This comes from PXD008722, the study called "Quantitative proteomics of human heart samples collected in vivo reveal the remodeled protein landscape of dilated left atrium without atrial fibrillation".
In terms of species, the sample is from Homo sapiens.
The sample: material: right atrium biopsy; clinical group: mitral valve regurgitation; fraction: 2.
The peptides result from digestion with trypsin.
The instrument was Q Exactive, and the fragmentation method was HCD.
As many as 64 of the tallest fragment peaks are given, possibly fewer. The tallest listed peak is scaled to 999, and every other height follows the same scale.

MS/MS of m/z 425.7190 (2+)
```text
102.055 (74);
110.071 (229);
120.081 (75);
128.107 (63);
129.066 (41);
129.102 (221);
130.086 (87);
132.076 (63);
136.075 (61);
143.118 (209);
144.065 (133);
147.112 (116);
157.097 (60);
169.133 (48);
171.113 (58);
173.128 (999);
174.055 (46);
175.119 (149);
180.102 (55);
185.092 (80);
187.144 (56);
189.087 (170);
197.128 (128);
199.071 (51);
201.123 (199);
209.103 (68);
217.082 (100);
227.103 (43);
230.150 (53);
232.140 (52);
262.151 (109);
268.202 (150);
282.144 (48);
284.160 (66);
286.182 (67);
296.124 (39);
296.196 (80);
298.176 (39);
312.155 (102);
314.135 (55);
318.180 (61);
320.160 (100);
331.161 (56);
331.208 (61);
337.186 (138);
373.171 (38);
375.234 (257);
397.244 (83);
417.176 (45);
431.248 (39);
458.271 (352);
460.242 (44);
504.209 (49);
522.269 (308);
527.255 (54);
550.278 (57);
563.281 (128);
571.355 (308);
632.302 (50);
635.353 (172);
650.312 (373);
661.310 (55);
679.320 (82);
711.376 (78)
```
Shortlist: {"SISPEW[+3.9949]K": "strong"}
Matched intensity: 37% | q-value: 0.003 | Protein: Unconventional myosin-Ic (MYO1C, O00159) | Position in protein: 862-868 | Protein's organism: Homo sapiens
Ion assignments:
```text
102.055 (74) immonium E;
110.071 (229) ?;
120.081 (75) ?;
128.107 (63) ?;
129.066 (41) ?;
129.102 (221) y1-H2O+;
130.086 (87) y1-NH3+;
132.076 (63) ?;
136.075 (61) ?;
143.118 (209) ?;
144.065 (133) ?;
147.112 (116) y1+;
157.097 (60) ?;
169.133 (48) ?;
171.113 (58) ?;
173.128 (999) a2+;
174.055 (46) ?;
175.119 (149) ?;
180.102 (55) ?;
185.092 (80) ?;
187.144 (56) ?;
189.087 (170) ?;
197.128 (128) ?;
199.071 (51) ?;
201.123 (199) b2+;
209.103 (68) ?;
217.082 (100) ?;
227.103 (43) ?;
230.150 (53) ?;
232.140 (52) ?;
262.151 (109) ?;
268.202 (150) ?;
282.144 (48) y4++;
284.160 (66) ?;
286.182 (67) ?;
296.124 (39) int. SPE-H2O;
296.196 (80) ?;
298.176 (39) int. ISP;
312.155 (102) ?;
314.135 (55) int. SPE;
318.180 (61) ?;
320.160 (100) y2-NH3+;
331.161 (56) ?;
331.208 (61) ?;
337.186 (138) y2+;
373.171 (38) ?;
375.234 (257) ?;
397.244 (83) ?;
417.176 (45) int. PEW[+3.9949];
431.248 (39) ?;
458.271 (352) ?;
460.242 (44) ?;
504.209 (49) int. SPEW[+3.9949];
522.269 (308) ?;
527.255 (54) ?;
550.278 (57) ?;
563.281 (128) y4+;
571.355 (308) ?;
632.302 (50) y5-H2O+;
635.353 (172) ?;
650.312 (373) y5+;
661.310 (55) ?;
679.320 (82) ?;
711.376 (78) ?
```